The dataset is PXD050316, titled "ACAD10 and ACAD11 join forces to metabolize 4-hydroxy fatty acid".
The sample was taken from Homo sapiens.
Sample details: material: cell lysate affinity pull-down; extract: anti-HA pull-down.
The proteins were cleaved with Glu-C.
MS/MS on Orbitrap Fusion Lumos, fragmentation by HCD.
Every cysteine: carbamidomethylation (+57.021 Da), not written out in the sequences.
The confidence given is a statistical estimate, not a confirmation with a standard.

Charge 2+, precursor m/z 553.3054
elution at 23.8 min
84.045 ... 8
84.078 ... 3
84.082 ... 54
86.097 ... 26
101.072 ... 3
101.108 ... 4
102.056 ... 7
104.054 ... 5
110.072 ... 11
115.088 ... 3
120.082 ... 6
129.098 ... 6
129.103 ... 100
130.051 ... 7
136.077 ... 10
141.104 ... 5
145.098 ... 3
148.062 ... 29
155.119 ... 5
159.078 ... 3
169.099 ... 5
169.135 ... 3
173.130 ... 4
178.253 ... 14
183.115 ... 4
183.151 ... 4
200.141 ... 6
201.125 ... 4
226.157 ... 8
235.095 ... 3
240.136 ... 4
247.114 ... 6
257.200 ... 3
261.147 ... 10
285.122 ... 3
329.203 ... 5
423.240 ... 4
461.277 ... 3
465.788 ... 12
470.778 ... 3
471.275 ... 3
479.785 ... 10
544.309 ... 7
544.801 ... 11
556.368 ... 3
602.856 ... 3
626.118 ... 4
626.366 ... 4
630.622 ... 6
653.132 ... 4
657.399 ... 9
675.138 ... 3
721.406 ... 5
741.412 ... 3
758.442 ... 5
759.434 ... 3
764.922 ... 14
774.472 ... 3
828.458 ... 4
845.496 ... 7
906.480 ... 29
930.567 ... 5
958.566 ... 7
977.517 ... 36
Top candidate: KASLRAMSLE (prob. 0.99)
Modifications: none
Source protein: U3 small nucleolar RNA-associated protein 14 homolog A (UTP14A, Q9BVJ6)
Neutral mass: 1104.596 Da
Order taken from the database: S3-M7
Peaks accounted for: 148.062 (y1), 261.147 (y2), 906.480 (y8), 977.517 (y9), 200.141 (b2), 758.442 (b7), 423.240 (b8++), 958.566 (b9), 479.785 (b9++), 130.051 (y1-H2O), 183.115 (b2-NH3), 741.412 (b7-NH3), 470.778 (b9-H2O++), 471.275 (b9-NH3++), 101.108 (a1), 930.567 (a9), 544.309 (p-H2O++), 544.801 (p-NH3++), 84.045 (imm. E-H2O), 84.082 (imm. K-NH3), 86.097 (imm. L/I), 102.056 (imm. E), 104.054 (imm. M)